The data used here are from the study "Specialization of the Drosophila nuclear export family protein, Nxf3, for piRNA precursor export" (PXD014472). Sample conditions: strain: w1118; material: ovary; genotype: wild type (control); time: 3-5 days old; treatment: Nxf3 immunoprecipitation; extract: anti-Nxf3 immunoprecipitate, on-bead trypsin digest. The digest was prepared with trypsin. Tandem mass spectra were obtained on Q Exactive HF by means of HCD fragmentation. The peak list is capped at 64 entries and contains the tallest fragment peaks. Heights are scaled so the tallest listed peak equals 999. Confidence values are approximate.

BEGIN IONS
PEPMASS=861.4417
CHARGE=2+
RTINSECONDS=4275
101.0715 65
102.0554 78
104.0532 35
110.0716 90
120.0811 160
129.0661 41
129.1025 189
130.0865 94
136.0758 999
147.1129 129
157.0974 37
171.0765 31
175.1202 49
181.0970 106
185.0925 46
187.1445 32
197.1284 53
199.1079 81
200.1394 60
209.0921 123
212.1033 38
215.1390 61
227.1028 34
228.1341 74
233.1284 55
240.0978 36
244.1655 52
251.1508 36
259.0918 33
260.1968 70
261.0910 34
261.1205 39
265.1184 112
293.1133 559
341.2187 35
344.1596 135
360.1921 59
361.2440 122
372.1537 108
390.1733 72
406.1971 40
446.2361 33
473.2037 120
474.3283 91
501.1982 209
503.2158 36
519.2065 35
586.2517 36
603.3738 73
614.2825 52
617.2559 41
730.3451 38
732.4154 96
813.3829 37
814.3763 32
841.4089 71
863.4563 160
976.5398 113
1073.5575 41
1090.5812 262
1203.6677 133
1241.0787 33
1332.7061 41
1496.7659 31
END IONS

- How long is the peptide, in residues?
  Number of residues: 14.

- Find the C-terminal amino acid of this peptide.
  K = lysine.

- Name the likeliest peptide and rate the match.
  EPYEINLMEELTLK
Assignment confidence: confident
Other candidates: none in contention

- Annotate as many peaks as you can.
  102.0554 is a1, 104.0532 is M immonium, 129.1025 is y1-18, 130.0865 is y1-17, 136.0758 is Y immonium, 147.1129 is y1, 187.1445 is int(LT-28), 197.1284 is int(LT-18), 199.1079 is a2, 200.1394 is int(IN-28), 209.0921 is b2-18, 215.1390 is int(LT), 227.1028 is b2, 228.1341 is int(IN), 259.0918 is int(EE), 260.1968 is y2, 261.0910 is int(ME), 265.1184 is int(YE-28), 293.1133 is int(YE), 341.2187 is int(INL), 361.2440 is y3, 372.1537 is b3-18, 406.1971 is int(YEI), 474.3283 is y4, 501.1982 is b4-18, 503.2158 is int(LMEE), 519.2065 is b4, 603.3738 is y5, 614.2825 is b5-18, 732.4154 is y6, 841.4089 is b7-18, 863.4563 is y7, 976.5398 is y8, 1073.5575 is y9-17, 1090.5812 is y9, 1203.6677 is y10, 1332.7061 is y11

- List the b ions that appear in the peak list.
  b2 and b4.

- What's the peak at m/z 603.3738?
  The ion y5 accounts for m/z 603.3738: the last 5 residues (ELTLK), charge 1+.